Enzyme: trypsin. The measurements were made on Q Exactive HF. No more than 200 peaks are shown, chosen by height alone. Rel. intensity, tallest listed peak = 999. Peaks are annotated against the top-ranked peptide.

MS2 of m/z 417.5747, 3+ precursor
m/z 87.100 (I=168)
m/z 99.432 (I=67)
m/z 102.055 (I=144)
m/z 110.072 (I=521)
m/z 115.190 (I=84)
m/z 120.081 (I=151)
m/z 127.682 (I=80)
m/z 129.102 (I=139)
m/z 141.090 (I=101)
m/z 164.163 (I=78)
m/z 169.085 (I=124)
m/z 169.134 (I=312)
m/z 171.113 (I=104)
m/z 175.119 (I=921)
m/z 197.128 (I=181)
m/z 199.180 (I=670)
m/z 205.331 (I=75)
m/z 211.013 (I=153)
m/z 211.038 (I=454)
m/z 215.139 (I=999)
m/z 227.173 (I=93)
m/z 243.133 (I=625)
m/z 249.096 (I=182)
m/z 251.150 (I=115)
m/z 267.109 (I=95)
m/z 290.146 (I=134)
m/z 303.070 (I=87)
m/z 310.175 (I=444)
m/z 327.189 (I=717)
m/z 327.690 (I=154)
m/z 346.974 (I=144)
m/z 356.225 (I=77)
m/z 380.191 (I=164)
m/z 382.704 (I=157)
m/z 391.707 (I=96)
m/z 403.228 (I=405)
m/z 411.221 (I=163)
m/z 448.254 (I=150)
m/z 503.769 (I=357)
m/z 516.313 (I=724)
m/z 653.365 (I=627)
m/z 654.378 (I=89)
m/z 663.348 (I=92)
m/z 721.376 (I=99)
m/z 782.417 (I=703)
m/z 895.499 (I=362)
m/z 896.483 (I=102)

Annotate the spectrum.
175.119: y1+ +R
290.146: y2+ +D
403.228: y3+ +L
516.313: y4+ +L
653.365: y5+ +H
327.189: y5++
782.417: y6+ +E
391.707: y6++
895.499: y7+ +I
448.254: y7++
227.173: b2+ +IL
382.704: y6-H2O++
503.769: y8-H2O++
199.180: a2+
215.139: internal-LE-CO
243.133: internal-LE
249.096: internal-EH-H2O
251.150: internal-HL
267.109: internal-EH
380.191: internal-IEH
102.055: immonium E
110.072: immonium H
327.690: y5++ isotope

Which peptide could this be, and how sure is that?
- ILEIEHLLDR [0.99]

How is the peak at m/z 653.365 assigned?
Ion y5+ is the peak at m/z 653.365: the last 5 residues (HLLDR), charge 1+.